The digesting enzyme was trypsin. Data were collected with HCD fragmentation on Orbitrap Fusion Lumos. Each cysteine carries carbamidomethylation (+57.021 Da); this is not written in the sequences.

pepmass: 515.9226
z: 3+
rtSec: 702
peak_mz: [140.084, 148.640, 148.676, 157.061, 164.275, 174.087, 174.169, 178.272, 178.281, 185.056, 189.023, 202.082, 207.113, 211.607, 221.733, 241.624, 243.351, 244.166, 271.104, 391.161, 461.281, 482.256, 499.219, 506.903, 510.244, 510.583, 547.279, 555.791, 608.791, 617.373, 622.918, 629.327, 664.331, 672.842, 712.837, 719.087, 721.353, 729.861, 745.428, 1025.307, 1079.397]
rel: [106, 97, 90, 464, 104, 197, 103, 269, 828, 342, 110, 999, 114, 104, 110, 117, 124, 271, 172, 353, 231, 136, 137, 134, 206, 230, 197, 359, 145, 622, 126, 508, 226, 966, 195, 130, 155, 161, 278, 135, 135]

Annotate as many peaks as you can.
461.28 is y4; 617.37 is y6 +GV; 745.43 is y7 +Q; 555.79 is y10++ +NNH; 629.33 is y11++ +F; 672.84 is y12++ +S; 729.86 is y13++ +N; 202.08 is b2 +SN; 547.28 is y10-NH3++; 664.33 is y12-NH3++; 721.35 is y13-NH3++; 185.06 is b2-NH3; 271.10 is b3-H2O; 174.09 is a2; 510.24 is precursor-NH3+++; 510.58 is precursor-NH3+++ 13C

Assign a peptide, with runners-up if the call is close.
SNSFNNHQGVRTGK
Match confidence: 99%

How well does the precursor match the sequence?
The error is +1.0 ppm relative to the theoretical m/z of 515.9221.